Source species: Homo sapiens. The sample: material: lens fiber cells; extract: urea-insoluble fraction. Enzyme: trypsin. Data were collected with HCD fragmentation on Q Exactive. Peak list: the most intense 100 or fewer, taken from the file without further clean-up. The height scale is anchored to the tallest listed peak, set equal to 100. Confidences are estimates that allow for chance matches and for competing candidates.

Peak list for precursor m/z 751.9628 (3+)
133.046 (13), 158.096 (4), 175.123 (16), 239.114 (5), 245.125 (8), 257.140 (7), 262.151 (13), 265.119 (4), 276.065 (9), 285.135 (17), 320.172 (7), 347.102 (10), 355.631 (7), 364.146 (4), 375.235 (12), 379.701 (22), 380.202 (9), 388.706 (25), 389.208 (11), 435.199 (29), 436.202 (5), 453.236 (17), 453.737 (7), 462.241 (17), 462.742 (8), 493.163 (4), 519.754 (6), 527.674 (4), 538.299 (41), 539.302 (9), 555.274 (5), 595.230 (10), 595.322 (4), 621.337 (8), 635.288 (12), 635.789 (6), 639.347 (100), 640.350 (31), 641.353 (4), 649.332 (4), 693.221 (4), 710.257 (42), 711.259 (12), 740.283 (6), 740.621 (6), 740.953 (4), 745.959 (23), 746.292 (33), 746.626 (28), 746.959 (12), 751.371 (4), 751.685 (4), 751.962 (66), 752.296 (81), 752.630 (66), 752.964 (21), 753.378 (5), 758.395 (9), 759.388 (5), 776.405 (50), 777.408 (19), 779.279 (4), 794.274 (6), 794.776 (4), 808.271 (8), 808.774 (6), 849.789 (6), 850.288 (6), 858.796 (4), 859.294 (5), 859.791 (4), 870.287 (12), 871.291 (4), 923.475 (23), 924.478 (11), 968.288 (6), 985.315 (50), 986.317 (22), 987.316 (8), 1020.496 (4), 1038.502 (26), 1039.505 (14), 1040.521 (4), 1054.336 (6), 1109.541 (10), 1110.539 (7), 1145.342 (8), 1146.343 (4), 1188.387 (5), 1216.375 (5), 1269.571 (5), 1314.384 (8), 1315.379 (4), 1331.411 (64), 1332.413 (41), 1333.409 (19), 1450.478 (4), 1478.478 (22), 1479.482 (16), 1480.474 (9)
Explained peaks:
239.114 → int(HT)
245.125 → y2-NH3
257.140 → int(FH-CO)
262.151 → y2
265.119 → int(TY)
276.065 → int(DC(+57.02))
285.135 → int(FH)
320.172 → b2
347.102 → int(DC(+57.02)A)
355.631 → b5^2+
375.235 → y3
379.701 → y6-H2O^2+
380.202 → y6-H2O^2+ iso1
388.706 → y6^2+
389.208 → y6^2+ iso1
435.199 → b3
436.202 → b3 iso1
453.236 → y7-H2O^2+
453.737 → y7-H2O^2+ iso1
462.241 → y7^2+
462.742 → y7^2+ iso1
493.163 → b7^2+
519.754 → y8^2+
538.299 → y4
539.302 → y4 iso1
555.274 → y9^2+
595.230 → b4
621.337 → y5-H2O
635.288 → y10^2+
635.789 → y10^2+ iso1
639.347 → y5
640.350 → y5 iso1
641.353 → y5 iso2
710.257 → b5
711.259 → b5 iso1
745.959 → precursor-H2O^3+
746.292 → precursor-H2O^3+ iso1
746.626 → precursor-H2O^3+ iso2
746.959 → precursor-H2O^3+ iso3
751.962 → precursor^3+
752.296 → precursor^3+ iso1
752.630 → precursor^3+ iso2
752.964 → precursor^3+ iso3
758.395 → y6-H2O
776.405 → y6
777.408 → y6 iso1
808.271 → b12^2+
808.774 → b12^2+ iso1
849.789 → b13-H2O^2+
850.288 → b13-H2O^2+ iso1
858.796 → b13^2+
859.294 → b13^2+ iso1
859.791 → b13^2+ iso2
870.287 → b6
871.291 → b6 iso1
923.475 → y7
924.478 → y7 iso1
968.288 → b7-NH3
985.315 → b7
986.317 → b7 iso1
987.316 → b7 iso2
1020.496 → y8-H2O
1038.502 → y8
1039.505 → y8 iso1
1109.541 → y9
1110.539 → y9 iso1
1145.342 → b8
1146.343 → b8 iso1
1188.387 → a9
1216.375 → b9
1269.571 → y10
1314.384 → b10-NH3
1315.379 → b10-NH3 iso1
1331.411 → b10
1332.413 → b10 iso1
1333.409 → b10 iso2
1450.478 → a11
1478.478 → b11
1479.482 → b11 iso1
1480.474 → b11 iso2
Likeliest peptide: RYDC(+57.02)DC(+57.02)DC(+57.02)ADFHTYLSR
Confidence: very strong
PTMs: carbamidomethylation on C4, carbamidomethylation on C6 and carbamidomethylation on C8
Formula: C92H132N28O33S3
Calculated monoisotopic mass: 2252.8674 Da
Precursor error: -0.4 ppm
Source protein: Gamma-crystallin S (CRYGS, P22914)
Position in protein: 20-36
Organism: Homo sapiens
Precursor neutral mass: 2252.867 Da